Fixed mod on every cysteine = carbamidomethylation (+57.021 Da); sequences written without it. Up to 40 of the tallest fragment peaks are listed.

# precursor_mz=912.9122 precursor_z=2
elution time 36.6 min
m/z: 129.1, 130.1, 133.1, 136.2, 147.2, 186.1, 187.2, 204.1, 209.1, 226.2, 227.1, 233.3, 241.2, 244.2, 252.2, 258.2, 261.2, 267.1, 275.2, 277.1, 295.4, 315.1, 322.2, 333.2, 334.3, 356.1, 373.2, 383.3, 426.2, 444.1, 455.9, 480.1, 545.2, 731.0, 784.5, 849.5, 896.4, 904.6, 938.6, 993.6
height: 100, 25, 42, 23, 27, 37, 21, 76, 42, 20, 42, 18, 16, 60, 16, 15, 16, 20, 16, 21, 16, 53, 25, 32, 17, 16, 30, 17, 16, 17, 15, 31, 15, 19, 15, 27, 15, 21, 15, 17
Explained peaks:
147.2 → y1
204.1 → y2
333.2 → y3
480.1 → y4
244.2 → b2
373.2 → b3
938.6 → b8
129.1 → y1-H2O
186.1 → y2-H2O
226.2 → b2-H2O
227.1 → b2-NH3
356.1 → b3-NH3
136.2 → immonium Y
Putative peptide: DQEEGKNHMYLFEGK (high, 99%)
PTMs: none
Formula: C79H117N21O27S
Precursor mass error: -2.7 ppm
Matched intensity: 47%
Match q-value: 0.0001
Organism: Homo sapiens
Precursor neutral mass: 1823.810 Da

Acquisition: Organism: Homo sapiens. Conditions of this sample: run type: fraction series; strain: HCCLM3; material: cultured cells; health: hepatocellular carcinoma; medium: DMEM with 10% fetal bovine serum; extract: whole-cell lysate tryptic peptides, high-pH reversed-phase fractionated; fraction: 3. Enzymatic digestion was performed using trypsin. Spectra from Q Exactive HF, fragmentation method HCD. Fragment masses are of low resolution, good to about 0.5 m/z.